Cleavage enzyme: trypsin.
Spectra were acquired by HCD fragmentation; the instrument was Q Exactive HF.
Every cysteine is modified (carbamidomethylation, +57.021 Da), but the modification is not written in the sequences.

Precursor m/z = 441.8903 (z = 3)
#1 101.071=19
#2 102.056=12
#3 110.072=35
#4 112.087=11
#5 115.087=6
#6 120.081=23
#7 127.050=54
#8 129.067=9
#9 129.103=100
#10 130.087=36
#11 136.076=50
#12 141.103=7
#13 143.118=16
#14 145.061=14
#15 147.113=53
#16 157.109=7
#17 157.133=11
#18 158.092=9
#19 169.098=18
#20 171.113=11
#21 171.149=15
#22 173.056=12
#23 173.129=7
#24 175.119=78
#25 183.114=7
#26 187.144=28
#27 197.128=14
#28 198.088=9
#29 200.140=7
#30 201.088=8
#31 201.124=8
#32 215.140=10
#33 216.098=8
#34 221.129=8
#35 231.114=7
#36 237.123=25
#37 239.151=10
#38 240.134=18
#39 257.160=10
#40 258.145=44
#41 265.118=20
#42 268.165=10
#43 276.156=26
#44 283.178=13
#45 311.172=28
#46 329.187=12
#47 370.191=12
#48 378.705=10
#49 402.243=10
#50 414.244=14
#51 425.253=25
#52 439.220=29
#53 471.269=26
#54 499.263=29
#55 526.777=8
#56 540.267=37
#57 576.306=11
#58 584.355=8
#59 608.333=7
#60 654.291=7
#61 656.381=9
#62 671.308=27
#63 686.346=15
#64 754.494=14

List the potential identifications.
GDVRENLTYEK
ID confidence: 99%

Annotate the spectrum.
102.056 = imm(E), 112.087 = imm(R-NH3), 129.103 = y1-H2O, 130.087 = y1-NH3, 136.076 = imm(Y), 145.061 = a2, 147.113 = y1, 173.056 = b2, 258.145 = y2-H2O, 276.156 = y2, 439.220 = y3, 499.263 = internal VREN, 526.777 = y8(2+), 540.267 = y4, 576.306 = y9(2+), 654.291 = b6-NH3, 671.308 = b6